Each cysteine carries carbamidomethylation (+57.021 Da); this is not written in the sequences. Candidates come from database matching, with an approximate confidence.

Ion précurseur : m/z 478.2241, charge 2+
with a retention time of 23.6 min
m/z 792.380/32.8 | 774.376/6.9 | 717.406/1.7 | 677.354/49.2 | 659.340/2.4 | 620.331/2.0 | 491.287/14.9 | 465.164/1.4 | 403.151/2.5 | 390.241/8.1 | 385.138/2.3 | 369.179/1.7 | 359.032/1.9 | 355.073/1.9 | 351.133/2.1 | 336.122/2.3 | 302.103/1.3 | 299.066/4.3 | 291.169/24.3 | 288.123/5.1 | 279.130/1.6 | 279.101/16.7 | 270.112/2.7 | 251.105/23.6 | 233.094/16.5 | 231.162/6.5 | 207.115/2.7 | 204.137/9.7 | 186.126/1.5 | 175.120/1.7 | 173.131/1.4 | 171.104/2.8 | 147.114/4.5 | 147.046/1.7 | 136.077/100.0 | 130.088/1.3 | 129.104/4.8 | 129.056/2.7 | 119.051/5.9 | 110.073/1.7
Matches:
1) YDGETVSGK (99%)
Molecular formula: C40H62N10O17
Bond coverage: 8 of 8
Species: Homo sapiens
Residues whose order the peaks leave open: none
Fragment matches: 129.104 is y1-H2O, 130.088 is y1-NH3, 136.077 is imm. Y, 147.114 is y1, 186.126 is y2-H2O, 204.137 is y2, 251.105 is a2, 270.112 is internal-GET-H2O, 279.101 is b2, 288.123 is internal-GET, 291.169 is y3, 302.103 is internal-DGE, 336.122 is b3, 390.241 is y4, 403.151 is internal-DGET, 465.164 is b4, 491.287 is y5, 620.331 is y6, 659.340 is y7-H2O, 677.354 is y7, 774.376 is y8-H2O, 792.380 is y8

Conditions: The sample derives from Homo sapiens. Fragmentation used: HCD.